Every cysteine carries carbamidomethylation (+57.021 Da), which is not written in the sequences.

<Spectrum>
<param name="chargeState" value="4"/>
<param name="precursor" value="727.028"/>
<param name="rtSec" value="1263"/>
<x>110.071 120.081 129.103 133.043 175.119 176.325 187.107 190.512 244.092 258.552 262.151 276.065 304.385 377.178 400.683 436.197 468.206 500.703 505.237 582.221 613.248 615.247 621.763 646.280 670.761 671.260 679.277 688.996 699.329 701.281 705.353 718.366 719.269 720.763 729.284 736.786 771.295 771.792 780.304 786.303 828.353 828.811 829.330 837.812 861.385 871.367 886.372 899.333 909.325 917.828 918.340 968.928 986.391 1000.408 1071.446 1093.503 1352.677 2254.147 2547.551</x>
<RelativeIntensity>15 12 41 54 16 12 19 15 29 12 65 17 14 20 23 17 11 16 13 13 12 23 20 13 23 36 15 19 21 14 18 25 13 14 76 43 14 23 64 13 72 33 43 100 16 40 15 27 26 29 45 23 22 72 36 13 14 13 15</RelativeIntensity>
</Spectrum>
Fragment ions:
175.119: y1+
262.151: y2+
377.178: y3+
505.237: y4+
699.329: y6+
871.367: y8+
986.391: y9+
615.247: y11++
679.277: y12++
736.786: y13++
780.304: y14++
837.812: y15++
917.828: y16++
582.221: b5+
729.284: b6+
828.353: b7+
1000.408: b9+
500.703: b9++
1071.446: b10+
670.761: y12-NH3++
771.295: y14-H2O++
771.792: y14-NH3++
828.811: y15-H2O++
909.325: y16-NH3++
187.107: a2+
244.092: internal DQ
276.065: internal CD
110.071: imm. H
120.081: imm. F
133.043: imm. C(cam)
671.260: y12-NH3++ isotope
Peptide call: DVDHDFVGDACDSDQDQDGDGHQDSR
Match confidence: secure
Molecular formula: C112H161N37O53S
Calculated monoisotopic mass: 2904.0761 Da
Bond coverage: 17 of 25
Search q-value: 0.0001

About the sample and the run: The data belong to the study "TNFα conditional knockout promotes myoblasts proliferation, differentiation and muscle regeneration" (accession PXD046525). Sample source (organism): Mus musculus. Conditions of this sample: material: primary myoblasts; genotype: floxed control (Tnf flox); time: 2 days differentiation; extract: cytoplasmic protein fraction. Digest: trypsin. Instrument: Orbitrap Exploris 480 (fragmentation by HCD).